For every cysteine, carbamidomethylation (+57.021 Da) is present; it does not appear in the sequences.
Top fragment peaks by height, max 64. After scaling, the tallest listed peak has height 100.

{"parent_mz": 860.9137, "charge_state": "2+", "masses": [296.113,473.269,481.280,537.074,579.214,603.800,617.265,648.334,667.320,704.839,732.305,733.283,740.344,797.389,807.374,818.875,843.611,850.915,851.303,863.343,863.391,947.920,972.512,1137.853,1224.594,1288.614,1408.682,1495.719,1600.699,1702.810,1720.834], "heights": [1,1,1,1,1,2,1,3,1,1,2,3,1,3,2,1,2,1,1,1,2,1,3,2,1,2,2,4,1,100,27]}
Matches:
#1 QPSPSHDGSLSPLQDR [0.90]
Error: -2.8 ppm
Intensity explained: 24%
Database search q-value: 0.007
Measured neutral mass: 1719.813 Da
Peak assignments: 603.800 is y11-H2O(2+), 617.265 is b6-NH3, 704.839 is y13(2+), 972.512 is y9, 1224.594 is y11, 1408.682 is y13, 1495.719 is y14, 1720.834 is prec

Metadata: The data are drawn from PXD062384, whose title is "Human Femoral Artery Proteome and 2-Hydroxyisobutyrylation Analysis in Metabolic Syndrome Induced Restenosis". Source organism: Homo sapiens. Digested with trypsin. Spectrometer: timsTOF Pro. Multiply charged fragments may be listed at their singly charged m/z, since the data were charge-deconvoluted.